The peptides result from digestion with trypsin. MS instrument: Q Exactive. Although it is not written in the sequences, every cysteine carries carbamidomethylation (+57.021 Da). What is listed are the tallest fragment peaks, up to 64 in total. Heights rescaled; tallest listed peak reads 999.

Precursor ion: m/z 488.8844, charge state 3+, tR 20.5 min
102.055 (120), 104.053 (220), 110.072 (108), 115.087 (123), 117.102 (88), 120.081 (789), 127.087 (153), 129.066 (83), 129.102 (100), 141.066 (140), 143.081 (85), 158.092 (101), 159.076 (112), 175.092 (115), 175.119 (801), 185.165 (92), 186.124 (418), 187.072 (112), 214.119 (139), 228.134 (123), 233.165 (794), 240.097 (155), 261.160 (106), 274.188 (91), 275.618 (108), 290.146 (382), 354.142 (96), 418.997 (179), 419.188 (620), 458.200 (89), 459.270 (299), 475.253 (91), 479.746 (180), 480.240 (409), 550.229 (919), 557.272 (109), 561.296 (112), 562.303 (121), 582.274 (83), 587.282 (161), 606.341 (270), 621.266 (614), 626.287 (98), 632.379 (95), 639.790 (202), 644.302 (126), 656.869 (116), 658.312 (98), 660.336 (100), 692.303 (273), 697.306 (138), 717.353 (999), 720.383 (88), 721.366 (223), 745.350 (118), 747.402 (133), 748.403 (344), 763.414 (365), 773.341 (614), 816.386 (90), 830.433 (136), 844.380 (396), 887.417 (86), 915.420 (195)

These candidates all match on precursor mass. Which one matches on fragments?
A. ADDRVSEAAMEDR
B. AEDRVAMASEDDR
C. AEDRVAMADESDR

Which one? A, ADDRVSEAAMEDR. A count of matched b and y ions gives 17 for A, 3 for B and 3 for C.

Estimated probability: 99%
Interpreted peaks:
imm E	102.055
imm M	104.053
int(AA-CO)	115.087
int(AA)	143.081
y(1)-NH3	158.092
a(2)	159.076
y(1)	175.119
b(2)	187.072
y(4)²⁺	275.618
y(2)	290.146
y(3)	419.188
b(4)	458.200
y(4)	550.229
b(5)	557.272
y(10)²⁺	582.274
y(5)	621.266
b(6)-H2O	626.287
y(11)²⁺	639.790
b(6)	644.302
y(6)	692.303
y(12)²⁺	697.306
a(7)	745.350
b(7)	773.341
a(8)	816.386
b(8)	844.380
a(9)	887.417
b(9)	915.420
Likely co-fragmented peptide: FLGGQGAAEK, 2+, precursor 489.26. Ions: b(2) 261.160, y(5) 475.253, y(7) 660.336, y(8) 717.353, y(9) 830.433